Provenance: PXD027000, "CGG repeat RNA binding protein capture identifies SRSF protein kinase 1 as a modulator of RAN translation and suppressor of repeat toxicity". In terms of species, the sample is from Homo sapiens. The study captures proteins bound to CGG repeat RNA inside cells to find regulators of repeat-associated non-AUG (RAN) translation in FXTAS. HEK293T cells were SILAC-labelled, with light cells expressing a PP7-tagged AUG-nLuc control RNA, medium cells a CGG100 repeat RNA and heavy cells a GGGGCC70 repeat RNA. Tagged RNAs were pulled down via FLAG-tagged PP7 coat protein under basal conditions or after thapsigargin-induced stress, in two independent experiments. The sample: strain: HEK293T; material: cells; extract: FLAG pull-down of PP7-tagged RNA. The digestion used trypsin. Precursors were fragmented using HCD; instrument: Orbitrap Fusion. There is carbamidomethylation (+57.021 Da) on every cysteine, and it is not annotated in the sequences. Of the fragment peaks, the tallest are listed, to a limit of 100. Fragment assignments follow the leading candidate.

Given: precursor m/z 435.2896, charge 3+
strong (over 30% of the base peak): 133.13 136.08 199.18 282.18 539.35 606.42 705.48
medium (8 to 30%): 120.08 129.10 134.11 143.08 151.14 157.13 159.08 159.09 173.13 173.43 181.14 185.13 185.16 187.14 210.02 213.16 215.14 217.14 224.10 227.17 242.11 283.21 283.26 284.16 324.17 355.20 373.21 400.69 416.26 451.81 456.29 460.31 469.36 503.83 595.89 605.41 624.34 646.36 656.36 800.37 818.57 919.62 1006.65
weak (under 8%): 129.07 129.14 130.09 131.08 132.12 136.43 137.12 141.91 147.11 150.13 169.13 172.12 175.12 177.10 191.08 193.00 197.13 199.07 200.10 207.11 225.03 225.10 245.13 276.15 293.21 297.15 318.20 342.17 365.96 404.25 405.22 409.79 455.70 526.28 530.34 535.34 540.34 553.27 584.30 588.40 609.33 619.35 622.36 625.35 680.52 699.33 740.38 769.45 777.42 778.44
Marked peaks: 151.14: y1, 283.26: y2, 469.36: y4, 606.42: y5, 705.48: y6, 818.57: y7, 409.79: y7(2+), 919.62: y8, 460.31: y8(2+), 1006.65: y9, 503.83: y9(2+), 539.35: y10(2+), 595.89: y11(2+), 227.17: b2, 133.13: y1-H2O, 134.11: y1-NH3, 530.34: y10-H2O(2+), 199.18: a2, 324.17: internal VHS, 456.29: internal HSVK(+4.03)
Proposed peptides:
1. LLASTLVHSVK(+4.03)K(+4.03) (0.99)
Chemical formula: C59H98[2H]8N16O16; Calculated monoisotopic mass: 1302.8475 Da; Precursor mass error: -0.4 ppm; Bond coverage: 10 of 11; Neutral mass: 1302.847 Da; Order not fixed by the main ion series: S9-V10